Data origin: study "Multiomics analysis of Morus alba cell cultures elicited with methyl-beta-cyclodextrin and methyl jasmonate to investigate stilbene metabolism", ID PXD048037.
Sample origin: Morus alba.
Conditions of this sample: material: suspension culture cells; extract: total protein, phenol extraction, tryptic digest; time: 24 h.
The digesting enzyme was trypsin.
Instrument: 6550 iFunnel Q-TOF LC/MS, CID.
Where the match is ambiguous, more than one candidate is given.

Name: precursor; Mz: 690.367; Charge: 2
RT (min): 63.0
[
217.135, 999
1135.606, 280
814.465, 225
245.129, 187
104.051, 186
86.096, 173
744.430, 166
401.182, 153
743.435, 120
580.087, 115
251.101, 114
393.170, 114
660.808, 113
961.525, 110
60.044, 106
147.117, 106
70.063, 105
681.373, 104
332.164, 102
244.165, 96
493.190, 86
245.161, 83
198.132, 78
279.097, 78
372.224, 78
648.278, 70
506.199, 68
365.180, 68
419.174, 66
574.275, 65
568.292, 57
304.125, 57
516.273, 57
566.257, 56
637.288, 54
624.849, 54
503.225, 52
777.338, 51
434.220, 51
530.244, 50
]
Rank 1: MLSSFAPVISAEK
Reliability: confident
Modifications: none | Calculated mass: 1378.7166 Da | Measured neutral mass: 1378.719 Da
Labelled peaks:
Imm-S	60.044
Imm-P	70.063
Imm-L/I	86.096
Imm-M	104.051
a2	217.135
b2	245.129
b3	332.164
y7(2+)	372.224
b4-H2O	401.182
y4	434.220
y10-NH3(2+)	516.273
b5	566.257
y12(2+)	624.849
prec-H2O(2+)	681.373
y7	743.435
y8	814.465
y9	961.525
y11	1135.606